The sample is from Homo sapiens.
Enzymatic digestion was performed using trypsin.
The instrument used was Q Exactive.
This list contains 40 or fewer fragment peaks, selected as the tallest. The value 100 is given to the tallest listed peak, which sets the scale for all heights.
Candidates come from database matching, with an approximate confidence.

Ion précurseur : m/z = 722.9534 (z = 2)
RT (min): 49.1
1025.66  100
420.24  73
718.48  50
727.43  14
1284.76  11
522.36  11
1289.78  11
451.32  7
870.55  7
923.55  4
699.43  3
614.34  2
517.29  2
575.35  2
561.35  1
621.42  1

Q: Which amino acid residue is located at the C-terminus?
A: K = lysine.

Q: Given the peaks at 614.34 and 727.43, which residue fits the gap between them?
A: A residue mass of 113.08, that of leucine or isoleucine (L/I), matches the observed gap of 113.09.

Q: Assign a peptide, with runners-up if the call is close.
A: (tmtpro)-DPPIPVAK(tmtpro)
Posterior probability: 0.99

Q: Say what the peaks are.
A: 420.24 [b1]; 451.32 [y1]; 517.29 [b2]; 522.36 [y2]; 575.35 [internal PPIPVA]; 614.34 [b3]; 621.42 [y3]; 699.43 [a4]; 718.48 [y4]; 727.43 [b4]; 923.55 [b6]; 1025.66 [y7]